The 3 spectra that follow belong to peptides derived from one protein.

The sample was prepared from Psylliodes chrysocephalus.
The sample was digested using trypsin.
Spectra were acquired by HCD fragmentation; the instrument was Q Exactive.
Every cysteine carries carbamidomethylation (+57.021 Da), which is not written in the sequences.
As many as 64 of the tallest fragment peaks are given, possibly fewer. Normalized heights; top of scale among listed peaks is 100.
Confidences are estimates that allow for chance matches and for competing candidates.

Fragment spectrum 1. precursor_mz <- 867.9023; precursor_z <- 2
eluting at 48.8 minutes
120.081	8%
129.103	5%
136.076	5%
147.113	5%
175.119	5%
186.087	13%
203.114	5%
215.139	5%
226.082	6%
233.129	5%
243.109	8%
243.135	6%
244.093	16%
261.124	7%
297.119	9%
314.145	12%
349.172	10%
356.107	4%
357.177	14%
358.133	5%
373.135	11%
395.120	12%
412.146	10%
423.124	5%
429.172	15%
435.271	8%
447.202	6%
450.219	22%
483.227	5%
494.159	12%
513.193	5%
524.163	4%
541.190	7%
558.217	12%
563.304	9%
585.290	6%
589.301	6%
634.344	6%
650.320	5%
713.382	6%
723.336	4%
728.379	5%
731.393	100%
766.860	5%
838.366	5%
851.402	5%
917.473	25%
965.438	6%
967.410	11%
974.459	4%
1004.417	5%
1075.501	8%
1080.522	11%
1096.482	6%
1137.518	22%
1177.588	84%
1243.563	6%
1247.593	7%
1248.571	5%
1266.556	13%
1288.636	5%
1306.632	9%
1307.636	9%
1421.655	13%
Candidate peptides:
- ANQDEPYWPALTSDK | near certain, 99%
Fragment matches: y1-H2O = 129.103, Imm-Y = 136.076, y1 = 147.113, b2 = 186.087, internal-LT = 215.139, internal-PY-CO = 233.129, internal-NQ = 243.109, internal-QD = 244.093, internal-PY = 261.124, b3-NH3 = 297.119, b3 = 314.145, y3 = 349.172, internal-QDE = 373.135, b4-NH3 = 412.146, b4 = 429.172, internal-PYW = 447.202, y4 = 450.219, b5-NH3 = 541.190, b5 = 558.217, y5 = 563.304, internal-PALTSD = 585.290, y10²⁺ = 589.301, y6 = 634.344, y7-H2O = 713.382, internal-PYWPAL = 728.379, y7 = 731.393, y8 = 917.473, b8 = 1004.417, y10 = 1177.588, y11 = 1306.632, y11 isotope = 1307.636, y12 = 1421.655
Probable co-eluting peptide: GHLDNISNNMFITATNADNGELNK/3 at m/z 868.41, with b8 = 851.402, b9 = 965.438, y9 = 974.459, y10 = 1075.501, b10 = 1096.482, y12 = 1247.593

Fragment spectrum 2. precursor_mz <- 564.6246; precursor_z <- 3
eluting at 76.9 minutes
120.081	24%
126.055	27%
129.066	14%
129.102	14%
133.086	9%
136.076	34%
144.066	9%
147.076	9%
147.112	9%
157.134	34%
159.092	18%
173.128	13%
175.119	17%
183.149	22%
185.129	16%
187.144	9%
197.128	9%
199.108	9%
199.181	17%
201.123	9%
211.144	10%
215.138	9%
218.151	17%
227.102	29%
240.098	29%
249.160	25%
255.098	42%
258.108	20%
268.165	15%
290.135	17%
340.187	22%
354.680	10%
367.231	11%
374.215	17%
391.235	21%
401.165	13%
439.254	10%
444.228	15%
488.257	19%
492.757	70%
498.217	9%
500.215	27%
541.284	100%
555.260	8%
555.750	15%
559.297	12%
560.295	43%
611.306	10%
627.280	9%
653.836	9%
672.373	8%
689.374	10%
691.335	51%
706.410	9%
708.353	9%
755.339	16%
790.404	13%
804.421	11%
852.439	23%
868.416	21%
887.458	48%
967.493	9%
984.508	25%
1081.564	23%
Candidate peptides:
- [+42.0106]-TEQPLPPPVMWAQR | near certain, 99%
Fragment matches: b1 = 144.066, Imm-W = 159.092, y1 = 175.119, internal-PL-CO = 183.149, internal-PV = 197.128, internal-PL = 211.144, internal-EQ-H2O = 240.098, b2-H2O = 255.098, internal-EQ = 258.108, y3 = 374.215, internal-PPPV = 391.235, b3 = 401.165, y7²⁺ = 444.228, y8²⁺ = 492.757, b4 = 498.217, y9²⁺ = 541.284, y4 = 560.295, b5 = 611.306, y5 = 691.335, b6 = 708.353, y6 = 790.404, y7 = 887.458, y8-NH3 = 967.493, y8 = 984.508, y9 = 1081.564

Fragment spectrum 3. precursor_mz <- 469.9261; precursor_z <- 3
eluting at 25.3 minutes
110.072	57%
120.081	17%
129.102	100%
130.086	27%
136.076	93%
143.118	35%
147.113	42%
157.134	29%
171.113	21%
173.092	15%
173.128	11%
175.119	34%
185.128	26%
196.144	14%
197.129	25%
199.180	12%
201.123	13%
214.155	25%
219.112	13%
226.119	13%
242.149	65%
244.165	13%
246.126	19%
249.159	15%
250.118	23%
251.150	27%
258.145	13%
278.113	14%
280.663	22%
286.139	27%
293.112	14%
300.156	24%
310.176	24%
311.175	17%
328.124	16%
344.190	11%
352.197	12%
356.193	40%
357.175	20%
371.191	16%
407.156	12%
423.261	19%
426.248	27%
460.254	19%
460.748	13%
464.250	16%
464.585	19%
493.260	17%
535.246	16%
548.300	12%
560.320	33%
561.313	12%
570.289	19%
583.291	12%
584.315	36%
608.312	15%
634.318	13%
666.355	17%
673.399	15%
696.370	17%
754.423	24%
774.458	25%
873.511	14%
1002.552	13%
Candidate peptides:
- KNYEVTIHLYK | near certain, 99%
Fragment matches: Imm-H = 110.072, y1-H2O = 129.102, y1-NH3 = 130.086, Imm-Y = 136.076, y1 = 147.113, b2-NH3 = 226.119, y4²⁺ = 280.663, y2 = 310.176, internal-TIH = 352.197, internal-NYE = 407.156, y3 = 423.261, p-NH3³⁺ = 464.250, p-NH3³⁺ isotope = 464.585, b8²⁺ = 493.260, b4 = 535.246, y4 = 560.320, b5 = 634.318, y5 = 673.399, y6 = 774.458, y7 = 873.511, y8 = 1002.552

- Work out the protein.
  CS domain-containing protein (PSYICH_LOCUS5678, A0A9P0CSV0).

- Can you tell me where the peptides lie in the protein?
  TEQPLPPPVMWAQR (2-15), KNYEVTIHLYK (51-61), ANQDEPYWPALTSDK (84-98).

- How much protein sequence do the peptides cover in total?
  That is 40 of 171 residues, so 23%.